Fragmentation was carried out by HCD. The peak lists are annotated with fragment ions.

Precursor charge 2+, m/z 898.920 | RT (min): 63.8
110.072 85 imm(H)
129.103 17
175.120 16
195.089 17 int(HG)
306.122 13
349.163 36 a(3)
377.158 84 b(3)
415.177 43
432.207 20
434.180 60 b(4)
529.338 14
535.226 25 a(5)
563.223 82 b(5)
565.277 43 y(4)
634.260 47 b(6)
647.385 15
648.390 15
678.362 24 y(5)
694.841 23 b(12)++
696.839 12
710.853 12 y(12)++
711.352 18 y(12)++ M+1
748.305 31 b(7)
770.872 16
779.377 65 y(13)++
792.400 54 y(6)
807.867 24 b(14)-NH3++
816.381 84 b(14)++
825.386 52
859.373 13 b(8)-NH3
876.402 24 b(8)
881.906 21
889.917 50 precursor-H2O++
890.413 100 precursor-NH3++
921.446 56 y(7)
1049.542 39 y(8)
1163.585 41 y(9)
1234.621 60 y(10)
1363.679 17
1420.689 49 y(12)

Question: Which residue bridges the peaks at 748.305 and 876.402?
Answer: A gap of 128.097 fits lysine (K), residue mass 128.095.

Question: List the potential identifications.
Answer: (pyro)-QQHGEANKENIRQDF [99%]

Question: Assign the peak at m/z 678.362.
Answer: The ion y(5) gives the peak at m/z 678.362; it corresponds to the last 5 residues (IRQDF), charge 1+.

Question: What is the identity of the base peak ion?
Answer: At m/z 890.413 the ion is precursor-NH3++, which denotes the whole peptide after loss of ammonia.

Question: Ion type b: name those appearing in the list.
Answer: b3, b4, b5, b6, b7, b8, b12 and b14.

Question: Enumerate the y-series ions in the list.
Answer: y4, y5, y6, y7, y8, y9, y10, y12 and y13.